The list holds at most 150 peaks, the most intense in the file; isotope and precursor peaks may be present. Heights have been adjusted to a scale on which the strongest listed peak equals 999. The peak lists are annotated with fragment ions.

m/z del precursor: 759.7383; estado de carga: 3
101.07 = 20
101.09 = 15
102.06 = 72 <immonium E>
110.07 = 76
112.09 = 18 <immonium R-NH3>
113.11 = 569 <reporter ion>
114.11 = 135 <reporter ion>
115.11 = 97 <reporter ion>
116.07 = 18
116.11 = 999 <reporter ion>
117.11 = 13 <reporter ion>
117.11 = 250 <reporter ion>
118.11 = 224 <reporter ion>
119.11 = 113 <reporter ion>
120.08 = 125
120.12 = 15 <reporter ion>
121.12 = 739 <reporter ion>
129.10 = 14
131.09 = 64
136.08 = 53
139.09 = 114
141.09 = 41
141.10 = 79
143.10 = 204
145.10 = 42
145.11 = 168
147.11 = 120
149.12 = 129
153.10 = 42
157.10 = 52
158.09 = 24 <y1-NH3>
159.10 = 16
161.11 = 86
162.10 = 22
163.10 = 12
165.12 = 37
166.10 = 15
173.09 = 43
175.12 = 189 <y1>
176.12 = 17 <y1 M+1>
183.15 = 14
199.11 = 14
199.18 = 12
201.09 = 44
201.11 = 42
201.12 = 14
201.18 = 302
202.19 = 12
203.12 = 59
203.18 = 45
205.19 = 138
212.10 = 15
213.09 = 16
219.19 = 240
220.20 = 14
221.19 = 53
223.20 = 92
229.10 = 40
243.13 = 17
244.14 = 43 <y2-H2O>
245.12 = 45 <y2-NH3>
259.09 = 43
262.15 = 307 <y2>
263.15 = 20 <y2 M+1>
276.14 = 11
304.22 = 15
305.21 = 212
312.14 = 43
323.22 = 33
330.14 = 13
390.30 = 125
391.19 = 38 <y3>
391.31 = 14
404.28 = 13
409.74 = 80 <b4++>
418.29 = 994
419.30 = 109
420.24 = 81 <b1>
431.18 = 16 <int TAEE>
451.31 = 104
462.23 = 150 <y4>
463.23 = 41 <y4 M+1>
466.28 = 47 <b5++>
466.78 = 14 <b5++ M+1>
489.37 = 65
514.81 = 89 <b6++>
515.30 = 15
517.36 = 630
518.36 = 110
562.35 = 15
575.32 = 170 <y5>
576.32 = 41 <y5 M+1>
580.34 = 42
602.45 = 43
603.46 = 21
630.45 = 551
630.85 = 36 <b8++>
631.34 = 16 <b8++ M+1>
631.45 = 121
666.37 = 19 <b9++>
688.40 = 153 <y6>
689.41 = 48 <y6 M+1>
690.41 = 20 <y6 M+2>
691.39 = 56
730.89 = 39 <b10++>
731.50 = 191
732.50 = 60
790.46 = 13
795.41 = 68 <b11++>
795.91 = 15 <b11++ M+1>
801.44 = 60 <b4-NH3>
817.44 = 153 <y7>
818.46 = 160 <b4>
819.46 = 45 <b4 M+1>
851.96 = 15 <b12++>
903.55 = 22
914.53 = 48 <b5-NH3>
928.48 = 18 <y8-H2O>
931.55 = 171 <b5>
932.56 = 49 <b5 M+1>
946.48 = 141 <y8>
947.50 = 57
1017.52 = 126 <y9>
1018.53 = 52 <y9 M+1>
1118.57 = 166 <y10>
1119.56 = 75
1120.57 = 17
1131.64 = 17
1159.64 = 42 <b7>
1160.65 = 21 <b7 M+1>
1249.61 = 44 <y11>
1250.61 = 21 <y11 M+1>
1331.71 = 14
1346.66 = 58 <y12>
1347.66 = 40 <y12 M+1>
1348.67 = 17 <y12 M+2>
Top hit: [iTRAQ8plex]-DRLELPMTAEELLAESR
Match confidence: 0.99
Calculated monoisotopic mass: 2276.1989 Da
Species: Acanthochromis polyacanthus
Order not fixed by the main ion series: R2-E4

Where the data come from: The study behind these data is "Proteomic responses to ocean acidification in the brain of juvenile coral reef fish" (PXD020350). Sample organism: Acanthochromis polyacanthus. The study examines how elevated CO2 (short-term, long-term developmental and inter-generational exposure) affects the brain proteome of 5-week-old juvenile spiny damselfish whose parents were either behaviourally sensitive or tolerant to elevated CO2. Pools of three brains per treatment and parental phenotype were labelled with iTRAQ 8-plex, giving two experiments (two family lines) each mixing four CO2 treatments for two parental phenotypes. Sample details: material: whole brain; time: juvenile, 5 weeks old; extract: protein, tryptic peptides, SCX fractionated; mixed channels: control and elevated CO2 (short-term, long-term, inter-generational) for sensitive and tolerant parental phenotypes. Peptides were produced with trypsin as the protease. The mass spectrometer used for acquisition was Q Exactive HF.